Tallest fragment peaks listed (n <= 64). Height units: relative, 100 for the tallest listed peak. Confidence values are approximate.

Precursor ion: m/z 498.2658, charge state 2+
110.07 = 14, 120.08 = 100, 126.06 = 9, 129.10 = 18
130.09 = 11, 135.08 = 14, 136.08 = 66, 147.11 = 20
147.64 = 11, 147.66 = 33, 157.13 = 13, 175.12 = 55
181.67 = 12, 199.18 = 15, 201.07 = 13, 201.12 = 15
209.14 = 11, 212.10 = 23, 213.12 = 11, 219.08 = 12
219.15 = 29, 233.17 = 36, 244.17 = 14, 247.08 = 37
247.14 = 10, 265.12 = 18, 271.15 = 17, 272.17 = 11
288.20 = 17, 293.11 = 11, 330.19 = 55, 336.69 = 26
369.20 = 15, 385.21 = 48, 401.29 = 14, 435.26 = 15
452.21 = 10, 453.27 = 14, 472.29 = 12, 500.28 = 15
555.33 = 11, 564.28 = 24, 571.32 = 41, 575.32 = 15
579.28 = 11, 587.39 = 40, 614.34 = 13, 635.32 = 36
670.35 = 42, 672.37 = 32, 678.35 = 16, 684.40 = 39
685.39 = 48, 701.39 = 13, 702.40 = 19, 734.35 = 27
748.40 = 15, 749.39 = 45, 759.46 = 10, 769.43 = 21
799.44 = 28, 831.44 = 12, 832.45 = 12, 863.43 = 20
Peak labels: 120.08 -> F immonium, 129.10 -> y1-H2O, 130.09 -> y1-NH3, 147.11 -> y1, 219.15 -> a2, 247.14 -> b2, 500.28 -> b5-CH4SO, 564.28 -> b5, 579.28 -> y5, 678.35 -> y6
Likeliest peptide: VFAVM[Oxidation]GLDK (99%)
Modifications: oxidation on M5
Backbone bonds with an ion: 5 of 8
Taxon: Mycobacterium tuberculosis
Residues whose order the peaks leave open: V1-F2, G6-D8

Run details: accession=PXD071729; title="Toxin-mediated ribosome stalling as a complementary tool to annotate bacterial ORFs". Derived from Mycobacterium tuberculosis H37Rv. Digestion protease: trypsin. Instrument: Orbitrap Eclipse.